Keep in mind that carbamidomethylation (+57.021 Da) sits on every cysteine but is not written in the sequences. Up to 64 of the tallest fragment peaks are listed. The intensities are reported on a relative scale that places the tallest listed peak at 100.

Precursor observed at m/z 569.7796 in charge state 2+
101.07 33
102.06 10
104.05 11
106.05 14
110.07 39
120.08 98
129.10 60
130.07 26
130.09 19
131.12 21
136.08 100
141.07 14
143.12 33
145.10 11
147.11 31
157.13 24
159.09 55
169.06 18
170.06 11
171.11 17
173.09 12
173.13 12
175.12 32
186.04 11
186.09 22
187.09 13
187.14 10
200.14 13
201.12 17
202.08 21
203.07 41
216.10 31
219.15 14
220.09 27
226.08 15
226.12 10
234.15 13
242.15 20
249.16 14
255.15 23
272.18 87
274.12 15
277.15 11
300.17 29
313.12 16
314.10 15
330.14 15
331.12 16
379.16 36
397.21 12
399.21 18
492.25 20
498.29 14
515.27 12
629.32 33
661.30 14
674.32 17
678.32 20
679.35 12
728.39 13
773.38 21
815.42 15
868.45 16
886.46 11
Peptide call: WISQYLQNS (99%)
Chemical formula: C52H75N13O16 | Error: -0.7 ppm | Bonds covered: 5 of 8 | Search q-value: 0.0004
Ions assigned: Imm-Q (101.07) | y1 (106.05) | Imm-Y (136.08) | Imm-W (159.09) | y2-H2O (202.08) | y2-NH3 (203.07) | y2 (220.09) | a2 (272.18) | b2 (300.17) | y3-H2O (330.14) | y3-NH3 (331.12) | SQY internal (379.16) | ISQY internal (492.25) | b4 (515.27) | b5-NH3 (661.30) | b5 (678.32)

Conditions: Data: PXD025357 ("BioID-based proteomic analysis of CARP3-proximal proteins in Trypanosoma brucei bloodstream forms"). Organism(s): Trypanosoma brucei. The sample: material: cells; time: bloodstream form. Proteolytic enzyme: trypsin. Tandem mass spectra were obtained on Q Exactive. Fragments with a clear isotope pattern were recalculated as singly charged ions.